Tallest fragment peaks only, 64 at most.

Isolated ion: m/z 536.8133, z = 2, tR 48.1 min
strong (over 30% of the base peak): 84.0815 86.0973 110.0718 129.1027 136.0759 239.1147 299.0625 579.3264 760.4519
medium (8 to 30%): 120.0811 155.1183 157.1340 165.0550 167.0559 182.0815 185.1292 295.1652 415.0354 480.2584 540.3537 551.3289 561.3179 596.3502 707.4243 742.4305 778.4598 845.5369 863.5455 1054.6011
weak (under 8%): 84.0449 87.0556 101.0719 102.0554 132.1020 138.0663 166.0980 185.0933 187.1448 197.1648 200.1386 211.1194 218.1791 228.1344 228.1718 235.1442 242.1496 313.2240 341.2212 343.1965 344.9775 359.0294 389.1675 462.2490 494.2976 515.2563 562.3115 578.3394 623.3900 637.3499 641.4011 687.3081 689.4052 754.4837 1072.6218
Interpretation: HTLQVKAIY
Conf.: secure
Molecular formula: C50H81N13O13 | Monoisotopic mass: 1071.6077 Da | Matched intensity: 66% | Bond coverage: 6 of 8 | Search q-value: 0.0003 | Protein: Structural maintenance of chromosomes flexible hinge domain-containing protein 1 (SMCHD1, A6NHR9) | Position in protein: 1339-1347 | Taxon: Homo sapiens | Observed mass: 1071.612 Da
Assignments: y1 +Y = 182.08; y2 +I = 295.17; y4 +KA = 494.30; b2 +HT = 239.11; b4 +LQ = 480.26; b5 +V = 579.33; b6 +K = 707.42; b7 +A = 778.46; b4-H2O = 462.25; b5-H2O = 561.32; b6-H2O = 689.41; b7-H2O = 760.45; a2 = 211.12; a5 = 551.33; parent = 1072.62; internal AI-CO = 157.13; internal AI = 185.13; internal KA = 200.14; internal QV = 228.13; internal VK = 228.17; internal LQ = 242.15; internal KAI = 313.22; internal LQV = 341.22; internal TLQ = 343.20; Imm-Q-NH3 = 84.04; Imm-K-NH3 = 84.08; Imm-L/I = 86.10; Imm-Q = 101.07; Imm-H = 110.07; Imm-Y = 136.08

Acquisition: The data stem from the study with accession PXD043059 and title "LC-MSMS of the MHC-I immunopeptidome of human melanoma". Source organism: Homo sapiens. Sample details: extract: MHC class I immunoprecipitated peptides. There was no protease digestion in this experiment. Recorded on orbitrap.